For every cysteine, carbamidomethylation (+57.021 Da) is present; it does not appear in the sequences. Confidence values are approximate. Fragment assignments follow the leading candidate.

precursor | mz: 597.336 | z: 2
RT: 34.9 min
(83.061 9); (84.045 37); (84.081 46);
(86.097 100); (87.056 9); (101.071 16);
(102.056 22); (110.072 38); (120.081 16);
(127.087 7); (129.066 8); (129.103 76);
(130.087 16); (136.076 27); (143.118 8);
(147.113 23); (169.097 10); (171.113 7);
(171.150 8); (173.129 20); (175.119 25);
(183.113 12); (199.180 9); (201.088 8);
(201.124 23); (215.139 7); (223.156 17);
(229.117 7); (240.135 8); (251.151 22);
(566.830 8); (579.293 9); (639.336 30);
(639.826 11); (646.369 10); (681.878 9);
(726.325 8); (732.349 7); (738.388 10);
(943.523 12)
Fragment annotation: 147.113 is y1 +K, 943.523 is y9, 251.151 is b2 +HL, 129.103 is y1-H2O, 130.087 is y1-NH3, 223.156 is a2, 84.045 is E-H2O immonium, 84.081 is K-NH3 immonium, 86.097 is L/I immonium, 87.056 is N immonium, 102.056 is E immonium, 110.072 is H immonium
Proposed sequence: HLAAALENLNK
Assignment confidence: 60%
Alternatives: other, probability 40%
Observed mass: 1192.657 Da

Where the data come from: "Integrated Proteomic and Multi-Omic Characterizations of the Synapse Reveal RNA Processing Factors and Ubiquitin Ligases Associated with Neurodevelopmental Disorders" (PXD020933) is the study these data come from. The study's record names Homo sapiens and Mus musculus. The sample: strain: hiPSC-derived induced neurons; material: induced neurons; time: 3 weeks; extract: postsynaptic density fraction. enzyme=trypsin. Data were collected with HCD fragmentation on Q Exactive.